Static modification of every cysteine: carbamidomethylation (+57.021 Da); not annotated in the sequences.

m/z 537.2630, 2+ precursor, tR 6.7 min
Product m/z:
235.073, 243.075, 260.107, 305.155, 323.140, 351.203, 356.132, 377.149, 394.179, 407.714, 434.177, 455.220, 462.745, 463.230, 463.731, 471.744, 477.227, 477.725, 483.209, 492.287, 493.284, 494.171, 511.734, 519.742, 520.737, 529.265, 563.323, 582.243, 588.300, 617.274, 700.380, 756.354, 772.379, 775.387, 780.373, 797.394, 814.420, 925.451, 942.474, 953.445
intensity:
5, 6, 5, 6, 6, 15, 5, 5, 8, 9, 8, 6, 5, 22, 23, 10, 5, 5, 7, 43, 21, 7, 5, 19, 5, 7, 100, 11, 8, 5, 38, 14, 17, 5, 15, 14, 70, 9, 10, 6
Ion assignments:
492.287 y4
563.323 y5 +A
700.380 y6 +H
814.420 y7 +N
407.714 y7++
942.474 y8 +Q
471.744 y8++
260.107 b2 +MQ
582.243 b5 +NHA
305.155 y2-NH3
797.394 y7-NH3
925.451 y8-NH3
463.230 y8-NH3++
243.075 b2-NH3
356.132 b3-H2O
494.171 b4-NH3
323.140 internal-NHA
394.179 internal-NHAA
463.731 y8-NH3++ M+1
Candidate: MQNHAAVFR
Certainty: 99%
Other possibilities: none
Molecular formula: C46H72N16O12S | Measured neutral mass: 1072.511 Da | Order taken from the database: A6-R9

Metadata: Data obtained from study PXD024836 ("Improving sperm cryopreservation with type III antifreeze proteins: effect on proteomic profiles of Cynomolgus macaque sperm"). Sample conditions: organism: Macaca fascicularis; material: sperm. The protease used was trypsin. Tandem mass spectra were obtained on timsTOF Pro.